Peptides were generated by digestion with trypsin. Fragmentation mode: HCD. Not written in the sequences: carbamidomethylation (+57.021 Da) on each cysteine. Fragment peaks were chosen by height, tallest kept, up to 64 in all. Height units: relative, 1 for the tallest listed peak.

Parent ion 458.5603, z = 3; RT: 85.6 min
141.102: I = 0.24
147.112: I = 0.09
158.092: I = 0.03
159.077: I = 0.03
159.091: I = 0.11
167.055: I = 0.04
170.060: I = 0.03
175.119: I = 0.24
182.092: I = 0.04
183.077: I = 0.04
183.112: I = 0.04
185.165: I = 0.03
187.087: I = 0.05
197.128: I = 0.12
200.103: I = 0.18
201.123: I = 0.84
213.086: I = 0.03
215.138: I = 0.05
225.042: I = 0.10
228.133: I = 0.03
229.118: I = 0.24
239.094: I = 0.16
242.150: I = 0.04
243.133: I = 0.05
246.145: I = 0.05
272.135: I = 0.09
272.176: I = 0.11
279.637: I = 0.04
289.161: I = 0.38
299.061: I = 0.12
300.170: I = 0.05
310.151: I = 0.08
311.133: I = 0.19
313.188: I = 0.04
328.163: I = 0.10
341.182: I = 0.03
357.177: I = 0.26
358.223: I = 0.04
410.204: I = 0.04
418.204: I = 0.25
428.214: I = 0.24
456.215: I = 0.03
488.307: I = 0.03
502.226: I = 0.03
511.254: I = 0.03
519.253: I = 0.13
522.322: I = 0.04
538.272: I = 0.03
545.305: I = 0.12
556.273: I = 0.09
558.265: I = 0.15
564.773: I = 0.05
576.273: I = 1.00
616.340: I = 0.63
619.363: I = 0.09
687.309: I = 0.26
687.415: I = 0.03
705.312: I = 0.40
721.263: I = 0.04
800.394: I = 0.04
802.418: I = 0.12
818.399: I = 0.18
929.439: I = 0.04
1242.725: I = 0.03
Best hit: DLQAQLEGTENR
ID confidence: firm, 99%
Mods: none
Calculated mass: 1372.6583 Da
Precursor error: +0.6 ppm
Intensity explained: 64%
Neutral mass: 1372.659 Da
Order not shown by the fragments: D1-L2
Peaks accounted for:
141.102: I = 0.24 <?>
147.112: I = 0.09 <?>
158.092: I = 0.03 <y1-NH3>
159.077: I = 0.03 <GT internal>
159.091: I = 0.11 <?>
167.055: I = 0.04 <?>
170.060: I = 0.03 <?>
175.119: I = 0.24 <y1>
182.092: I = 0.04 <?>
183.077: I = 0.04 <?>
183.112: I = 0.04 <?>
185.165: I = 0.03 <?>
187.087: I = 0.05 <?>
197.128: I = 0.12 <?>
200.103: I = 0.18 <QA internal>
201.123: I = 0.84 <a2>
213.086: I = 0.03 <?>
215.138: I = 0.05 <LE-CO internal>
225.042: I = 0.10 <?>
228.133: I = 0.03 <?>
229.118: I = 0.24 <b2>
239.094: I = 0.16 <?>
242.150: I = 0.04 <LQ internal>
243.133: I = 0.05 <LE internal>
246.145: I = 0.05 <?>
272.135: I = 0.09 <y2-NH3>
272.176: I = 0.11 <?>
279.637: I = 0.04 <y5-H2O^2>
289.161: I = 0.38 <y2>
299.061: I = 0.12 <?>
300.170: I = 0.05 <?>
310.151: I = 0.08 <?>
311.133: I = 0.19 <?>
313.188: I = 0.04 <LQA internal>
328.163: I = 0.10 <QAQ internal>
341.182: I = 0.03 <?>
357.177: I = 0.26 <b3>
358.223: I = 0.04 <?>
410.204: I = 0.04 <b4-H2O>
418.204: I = 0.25 <y3>
428.214: I = 0.24 <b4>
456.215: I = 0.03 <?>
488.307: I = 0.03 <?>
502.226: I = 0.03 <y4-NH3>
511.254: I = 0.03 <?>
519.253: I = 0.13 <y4>
522.322: I = 0.04 <?>
538.272: I = 0.03 <?>
545.305: I = 0.12 <?>
556.273: I = 0.09 <b5>
558.265: I = 0.15 <y5-H2O>
564.773: I = 0.05 <?>
576.273: I = 1.00 <y5>
616.340: I = 0.63 <?>
619.363: I = 0.09 <?>
687.309: I = 0.26 <y6-H2O>
687.415: I = 0.03 <?>
705.312: I = 0.40 <y6>
721.263: I = 0.04 <?>
800.394: I = 0.04 <y7-H2O>
802.418: I = 0.12 <?>
818.399: I = 0.18 <y7>
929.439: I = 0.04 <y8-NH3>
1242.725: I = 0.03 <?>